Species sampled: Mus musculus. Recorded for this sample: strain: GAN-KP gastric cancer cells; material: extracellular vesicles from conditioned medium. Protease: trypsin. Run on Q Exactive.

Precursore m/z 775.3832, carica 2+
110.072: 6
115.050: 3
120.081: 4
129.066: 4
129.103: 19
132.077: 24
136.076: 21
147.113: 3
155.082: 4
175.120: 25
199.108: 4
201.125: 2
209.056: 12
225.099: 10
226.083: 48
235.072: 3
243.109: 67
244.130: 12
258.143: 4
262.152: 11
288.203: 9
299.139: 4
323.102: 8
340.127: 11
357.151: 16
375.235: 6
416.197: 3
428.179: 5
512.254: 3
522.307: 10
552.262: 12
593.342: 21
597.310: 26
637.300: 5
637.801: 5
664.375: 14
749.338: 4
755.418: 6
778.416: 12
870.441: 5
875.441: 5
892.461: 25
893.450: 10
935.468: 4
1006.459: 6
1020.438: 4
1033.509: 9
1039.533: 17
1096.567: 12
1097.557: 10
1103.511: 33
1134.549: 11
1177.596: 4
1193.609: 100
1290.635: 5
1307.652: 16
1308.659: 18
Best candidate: NQNPGFNNAAFISR, probability 0.99
PTMs: none
Formula: C67H100N22O21
Precursor error: +5.5 ppm
Backbone bonds with an ion: 12 of 13
Organism: Mus musculus
Assignments: 1193.609 (y11); 243.109 (b2); 226.083 (b2-NH3); 597.310 (y11++); 175.120 (y1); 892.461 (y8); 593.342 (y5); 1308.659 (y12 iso1); 1039.533 (y9); 1307.652 (y12); 357.151 (b3); 664.375 (y6); 778.416 (y7); 1096.567 (y10); 340.127 (b3-NH3); 262.152 (y2); 522.307 (y4); 225.099 (b2-H2O); 375.235 (y3); 875.441 (y8-NH3); 1290.635 (y12-NH3); 120.081 (Imm-F); 155.082 (internal PG); 416.197 (internal NPGF); 201.125 (internal IS)